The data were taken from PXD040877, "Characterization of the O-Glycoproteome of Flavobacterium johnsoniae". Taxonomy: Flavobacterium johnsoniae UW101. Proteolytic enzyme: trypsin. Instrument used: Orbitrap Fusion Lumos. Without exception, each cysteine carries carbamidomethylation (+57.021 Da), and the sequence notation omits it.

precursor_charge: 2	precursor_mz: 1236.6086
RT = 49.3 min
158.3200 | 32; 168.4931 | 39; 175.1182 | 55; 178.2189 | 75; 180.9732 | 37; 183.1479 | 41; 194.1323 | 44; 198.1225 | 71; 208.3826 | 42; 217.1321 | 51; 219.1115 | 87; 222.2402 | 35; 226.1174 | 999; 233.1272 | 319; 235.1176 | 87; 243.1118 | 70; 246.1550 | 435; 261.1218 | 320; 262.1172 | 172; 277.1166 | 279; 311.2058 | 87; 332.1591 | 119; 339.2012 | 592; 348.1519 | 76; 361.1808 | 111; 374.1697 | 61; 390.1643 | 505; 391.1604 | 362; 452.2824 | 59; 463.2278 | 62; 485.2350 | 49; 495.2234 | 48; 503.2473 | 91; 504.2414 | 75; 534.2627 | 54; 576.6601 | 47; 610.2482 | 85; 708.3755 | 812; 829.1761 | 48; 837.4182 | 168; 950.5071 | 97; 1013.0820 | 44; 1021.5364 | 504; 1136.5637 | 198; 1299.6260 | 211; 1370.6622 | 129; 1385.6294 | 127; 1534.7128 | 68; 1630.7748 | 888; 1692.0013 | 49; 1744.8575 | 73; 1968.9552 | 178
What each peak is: y(1) at 175.1182, y(2) at 246.1550, y(3) at 361.1808, y(6) at 708.3755, y(7) at 837.4182, y(8) at 950.5071, y(9) at 1021.5364, y(10) at 1136.5637, y(11) at 1299.6260, y(12) at 1370.6622, y(14) at 1630.7748, y(17) at 1968.9552, b(2) at 262.1172, b(3) at 391.1604, b(4) at 504.2414, PQ-CO internal at 198.1225, PQ internal at 226.1174, PY-CO internal at 233.1272, PH internal at 235.1176, PY internal at 261.1218, FE internal at 277.1166, PYA internal at 332.1591, LPQ internal at 339.2012, LPQL internal at 452.2824, PHID internal at 463.2278, PYAY internal at 495.2234, PHIDA internal at 534.2627, PYAYD internal at 610.2482
Call: [Carbamyl]-AFELPQLPYAYDALEPHIDAR (70%)
Measured neutral mass: 2471.203 Da